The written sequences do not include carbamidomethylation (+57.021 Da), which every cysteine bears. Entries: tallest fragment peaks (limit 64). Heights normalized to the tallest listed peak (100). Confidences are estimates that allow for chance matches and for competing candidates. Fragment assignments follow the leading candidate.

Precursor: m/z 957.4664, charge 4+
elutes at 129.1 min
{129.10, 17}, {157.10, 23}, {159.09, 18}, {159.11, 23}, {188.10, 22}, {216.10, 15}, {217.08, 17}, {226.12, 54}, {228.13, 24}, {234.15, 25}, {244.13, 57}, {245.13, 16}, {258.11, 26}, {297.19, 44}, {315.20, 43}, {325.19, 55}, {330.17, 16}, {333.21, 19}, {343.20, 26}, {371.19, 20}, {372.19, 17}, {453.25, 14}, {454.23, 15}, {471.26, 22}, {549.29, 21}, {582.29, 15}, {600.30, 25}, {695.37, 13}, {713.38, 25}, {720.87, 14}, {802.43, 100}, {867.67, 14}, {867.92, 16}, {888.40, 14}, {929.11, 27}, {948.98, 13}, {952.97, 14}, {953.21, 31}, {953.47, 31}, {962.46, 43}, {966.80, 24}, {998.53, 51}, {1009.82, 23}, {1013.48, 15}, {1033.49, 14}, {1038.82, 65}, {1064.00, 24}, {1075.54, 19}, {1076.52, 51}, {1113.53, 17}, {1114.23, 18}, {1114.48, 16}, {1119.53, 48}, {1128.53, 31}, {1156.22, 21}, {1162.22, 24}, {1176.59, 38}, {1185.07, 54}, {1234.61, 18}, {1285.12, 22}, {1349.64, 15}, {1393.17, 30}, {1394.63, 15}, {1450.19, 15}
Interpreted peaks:
* 234.15 = y2 +SK
* 333.21 = y3 +V
* 549.29 = y5 +TD
* 802.43 = y8 +PGV
* 962.46 = y9 +C
* 1075.54 = y10 +L
* 1176.59 = y11 +T
* 888.40 = y16^2
* 1013.48 = y18^2 +LH
* 1064.00 = y19^2 +T
* 1128.53 = y20^2 +E
* 1185.07 = y21^2 +L
* 1234.61 = y22^2 +V
* 1285.12 = y23^2 +T
* 1349.64 = y24^2 +E
* 1393.17 = y25^2 +S
* 929.11 = y25^3
* 966.80 = y26^3 +L
* 1009.82 = y27^3 +E
* 1038.82 = y28^3 +S
* 1076.52 = y29^3 +L
* 1119.53 = y30^3 +E
* 1162.22 = y31^3 +Q
* 157.10 = b2 +VG
* 244.13 = b3 +S
* 343.20 = b4 +V
* 471.26 = b5 +Q
* 600.30 = b6 +E
* 713.38 = b7 +L
* 315.20 = y3-H2O
* 226.12 = b3-H2O
* 325.19 = b4-H2O
* 453.25 = b5-H2O
* 454.23 = b5-NH3
* 582.29 = b6-H2O
* 695.37 = b7-H2O
* 129.10 = a2
* 952.97 = p-H2O^4
* 953.21 = p-NH3^4
* 217.08 = int SE
* 228.13 = int VQ
* 258.11 = int QE
* 330.17 = int ELS
* 371.19 = int QEL
* 372.19 = int GSVQ
* 953.47 = p-NH3^4 iso1
Proposed sequence: VGSVQELSELSETVLETLHDAM(+15.99)HETLCPGVTDVSK
Confidence in the match: confident
PTMs: oxidation on M22 | Chemical formula: C161H264N42O61S2 | Bond coverage: 24 of 34 | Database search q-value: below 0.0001 | Organism: Mus musculus | Residues whose order the peaks leave open: V1-G2, L18-H19, D20-E24, P28-V30, T31-D32, S34-K35

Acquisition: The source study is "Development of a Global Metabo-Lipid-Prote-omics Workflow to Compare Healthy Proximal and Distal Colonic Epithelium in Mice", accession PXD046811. The sample under study is from Mus musculus. Conditions of this sample: genotype: wild type; health: healthy. enzyme=trypsin. Precursors were fragmented using HCD; instrument: Q Exactive HF-X.